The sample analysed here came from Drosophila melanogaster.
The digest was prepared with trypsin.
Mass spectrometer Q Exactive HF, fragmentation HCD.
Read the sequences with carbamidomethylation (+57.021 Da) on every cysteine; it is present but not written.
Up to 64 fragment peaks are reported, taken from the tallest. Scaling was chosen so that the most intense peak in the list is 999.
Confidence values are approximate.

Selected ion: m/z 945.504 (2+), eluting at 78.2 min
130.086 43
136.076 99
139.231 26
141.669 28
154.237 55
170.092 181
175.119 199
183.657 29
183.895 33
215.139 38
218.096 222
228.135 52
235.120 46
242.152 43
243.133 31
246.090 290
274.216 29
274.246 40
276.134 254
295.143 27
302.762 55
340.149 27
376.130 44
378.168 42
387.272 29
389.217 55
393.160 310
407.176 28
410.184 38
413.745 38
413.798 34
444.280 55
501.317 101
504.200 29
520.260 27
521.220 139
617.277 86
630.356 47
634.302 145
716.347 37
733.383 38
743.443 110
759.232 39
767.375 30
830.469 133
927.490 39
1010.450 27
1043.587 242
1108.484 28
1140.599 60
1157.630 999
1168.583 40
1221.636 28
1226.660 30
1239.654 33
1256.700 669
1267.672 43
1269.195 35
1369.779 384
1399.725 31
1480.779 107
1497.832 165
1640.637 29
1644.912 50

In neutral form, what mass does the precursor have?
1888.993 Da; that is (m/z − 1.00728) times 2.

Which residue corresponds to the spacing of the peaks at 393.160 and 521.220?
The gap is 128.060, which matches glutamine (Q), residue mass 128.059.

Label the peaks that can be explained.
175.119 (y1), 387.272 (y3), 501.317 (y4), 630.356 (y5), 743.443 (y6), 830.469 (y7), 1043.587 (y9), 1157.630 (y10), 1256.700 (y11), 1369.779 (y12), 1497.832 (y13), 1644.912 (y14), 246.090 (b2), 393.160 (b3), 521.220 (b4), 634.302 (b5), 927.490 (y8-NH3), 1140.599 (y10-NH3), 376.130 (b3-NH3), 617.277 (b5-NH3), 716.347 (b6-NH3), 218.096 (a2), 215.139 (internal LE-CO), 242.152 (internal QL), 243.133 (internal LE), 276.134 (internal FQ), 389.217 (internal FQL), 407.176 (internal MFQ), 520.260 (internal MFQL)

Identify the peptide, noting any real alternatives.
NMFQLVNVNSLENVIR 0.99

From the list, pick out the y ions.
y1, y3, y4, y5, y6, y7, y9, y10, y11, y12, y13 and y14.